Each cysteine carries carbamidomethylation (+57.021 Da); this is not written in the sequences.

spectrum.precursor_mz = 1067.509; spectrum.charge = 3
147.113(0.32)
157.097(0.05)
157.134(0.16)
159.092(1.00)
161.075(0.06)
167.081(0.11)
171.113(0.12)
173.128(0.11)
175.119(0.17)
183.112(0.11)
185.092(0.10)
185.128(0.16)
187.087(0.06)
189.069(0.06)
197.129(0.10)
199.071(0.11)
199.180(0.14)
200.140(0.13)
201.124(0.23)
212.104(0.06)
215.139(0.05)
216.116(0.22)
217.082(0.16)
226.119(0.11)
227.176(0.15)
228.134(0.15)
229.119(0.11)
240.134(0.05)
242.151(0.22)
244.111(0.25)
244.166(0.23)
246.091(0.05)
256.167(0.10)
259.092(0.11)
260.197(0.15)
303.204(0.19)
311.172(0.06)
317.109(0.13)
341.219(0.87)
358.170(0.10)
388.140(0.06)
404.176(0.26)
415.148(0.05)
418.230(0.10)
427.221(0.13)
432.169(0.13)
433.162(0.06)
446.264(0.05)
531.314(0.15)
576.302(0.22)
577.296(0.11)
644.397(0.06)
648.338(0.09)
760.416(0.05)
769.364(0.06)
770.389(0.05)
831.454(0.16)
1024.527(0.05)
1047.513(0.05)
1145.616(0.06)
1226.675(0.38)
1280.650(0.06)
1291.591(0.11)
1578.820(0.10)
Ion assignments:
y1: 147.11
Imm-W: 159.09
a2: 161.08
b2: 189.07
b3: 246.09
y3: 303.20
a4: 404.18
y4: 418.23
b4: 432.17
y5: 531.31
y6: 644.40
y11: 1280.65
y14: 1578.82
Ranked matches:
* GMGWIQFSSEEELQNALQQENHIIDGVK (confidence 0.90)
Theoretical neutral mass: 3199.5244 Da; Explained intensity: 27%; Protein: SRA stem-loop interacting RNA binding protein (SLIRP, A0ABI7XXB9); Species: Felis catus; Precursor neutral mass: 3199.505 Da; Order not fixed by the main ion series: G1-M2, I5-Q14, N15-L17, Q18-H22, G26-V27

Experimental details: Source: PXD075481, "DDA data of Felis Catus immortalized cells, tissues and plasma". In terms of species, the sample is from Felis catus. Conditions of this sample: material: brain tissue; health: healthy. Protein digestion was performed with trypsin. Fragment spectra were generated by HCD and measured on Q Exactive HF.